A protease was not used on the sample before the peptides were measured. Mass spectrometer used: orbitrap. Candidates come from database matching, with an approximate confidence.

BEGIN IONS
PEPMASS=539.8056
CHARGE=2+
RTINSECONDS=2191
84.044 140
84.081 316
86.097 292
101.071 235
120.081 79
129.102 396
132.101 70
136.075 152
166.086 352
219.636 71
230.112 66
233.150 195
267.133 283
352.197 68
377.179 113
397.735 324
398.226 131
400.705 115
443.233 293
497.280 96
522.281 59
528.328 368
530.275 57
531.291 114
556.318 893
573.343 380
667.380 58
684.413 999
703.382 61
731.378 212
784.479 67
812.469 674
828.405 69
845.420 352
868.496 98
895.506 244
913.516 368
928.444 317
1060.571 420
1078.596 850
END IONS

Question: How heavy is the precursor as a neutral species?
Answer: By the relation M = (m/z − 1.00728) × 2, M is 1077.597 Da.

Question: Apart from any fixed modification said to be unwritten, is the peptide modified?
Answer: No modifications to list.

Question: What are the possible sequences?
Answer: RTNAIKQTF, probability 99%

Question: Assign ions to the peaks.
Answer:
| m/z | ion |
|---|---|
| 684.41 | b6 |
| 556.32 | b5 |
| 1078.60 | precursor |
| 812.47 | b7 |
| 913.52 | b8 |
| 166.09 | y1 |
| 397.74 | b7-H2O++ |
| 84.08 | immonium K-NH3 |
| 443.23 | b4 |
| 86.10 | immonium L/I |
| 267.13 | y2 |
| 895.51 | b8-H2O |
| 101.07 | immonium Q |
| 84.04 | immonium Q-NH3 |
| 398.23 | b7-NH3++ |
| 531.29 | precursor-NH3++ |
| 377.18 | y3-H2O |
| 120.08 | immonium F |
| 784.48 | a7 |
| 230.11 | internal QT |
| 667.38 | b6-NH3 |

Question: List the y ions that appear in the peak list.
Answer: y1 and y2.

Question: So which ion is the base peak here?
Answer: The identity of the m/z 684.413 peak is b6: the first 6 residues (RTNAIK), charge 1+.